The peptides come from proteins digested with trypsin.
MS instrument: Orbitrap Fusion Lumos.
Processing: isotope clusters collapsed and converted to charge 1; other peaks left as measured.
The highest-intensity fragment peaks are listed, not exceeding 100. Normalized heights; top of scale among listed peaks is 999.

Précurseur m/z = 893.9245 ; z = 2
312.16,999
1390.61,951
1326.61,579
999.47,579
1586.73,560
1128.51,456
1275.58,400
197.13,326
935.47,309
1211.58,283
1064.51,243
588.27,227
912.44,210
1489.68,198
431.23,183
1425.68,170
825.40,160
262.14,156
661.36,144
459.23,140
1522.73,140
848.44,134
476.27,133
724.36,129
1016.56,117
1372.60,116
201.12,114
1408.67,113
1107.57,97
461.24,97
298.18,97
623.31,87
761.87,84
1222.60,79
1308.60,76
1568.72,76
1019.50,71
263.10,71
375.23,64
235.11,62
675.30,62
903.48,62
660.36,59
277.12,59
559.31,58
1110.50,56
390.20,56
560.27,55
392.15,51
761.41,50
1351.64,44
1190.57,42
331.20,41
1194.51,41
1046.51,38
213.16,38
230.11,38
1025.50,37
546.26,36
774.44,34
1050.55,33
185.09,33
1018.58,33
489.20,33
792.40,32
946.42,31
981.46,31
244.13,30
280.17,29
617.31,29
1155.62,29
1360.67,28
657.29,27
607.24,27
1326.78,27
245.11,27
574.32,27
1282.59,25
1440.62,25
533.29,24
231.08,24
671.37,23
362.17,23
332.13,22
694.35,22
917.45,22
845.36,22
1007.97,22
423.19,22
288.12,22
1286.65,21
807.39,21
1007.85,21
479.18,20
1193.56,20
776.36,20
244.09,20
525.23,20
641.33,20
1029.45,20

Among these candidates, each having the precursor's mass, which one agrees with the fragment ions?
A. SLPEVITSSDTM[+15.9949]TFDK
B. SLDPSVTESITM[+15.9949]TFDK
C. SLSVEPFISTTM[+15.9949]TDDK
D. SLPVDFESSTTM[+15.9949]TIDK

(D)
For the b and y ions, the match counts are 6 for A, 4 for B, 3 for C and 15 for D.

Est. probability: 99%
Identified fragments:
| m/z | ion |
|---|---|
| 312.16 | int(PVD) |
| 1390.61 | y12 |
| 1326.61 | y12-64 |
| 999.47 | y9 |
| 1586.73 | y14 |
| 1128.51 | y10 |
| 1275.58 | y11 |
| 197.13 | int(PV) |
| 935.47 | y9-64 |
| 1211.58 | y11-64 |
| 1064.51 | y10-64 |
| 588.27 | int(PVDFE) |
| 912.44 | y8 |
| 1489.68 | y13 |
| 1425.68 | y13-64 |
| 825.40 | y7 |
| 262.14 | y2 |
| 459.23 | int(PVDF) |
| 1522.73 | y14-64 |
| 848.44 | y8-64 |
| 476.27 | y4 |
| 724.36 | y6 |
| 1372.60 | y12-18 |
| 201.12 | b2 |
| 298.18 | b3 |
| 623.31 | y5 |
| 1568.72 | y14-18 |
| 263.10 | int(DF) |
| 375.23 | y3 |
| 235.11 | int(DF-28) |
| 675.30 | int(PVDFES) |
| 660.36 | y6-64 |
| 277.12 | int(FE) |
| 559.31 | y5-64 |
| 1110.50 | y10-18 |
| 392.15 | int(DFE) |
| 761.41 | y7-64 |
| 981.46 | y9-18 |
| 244.13 | y2-18 |
| 280.17 | b3-18 |
| 245.11 | y2-17 |
| 362.17 | int(VDF) |
| 807.39 | y7-18 |
| 479.18 | int(DFES) |
| 641.33 | b6-18 |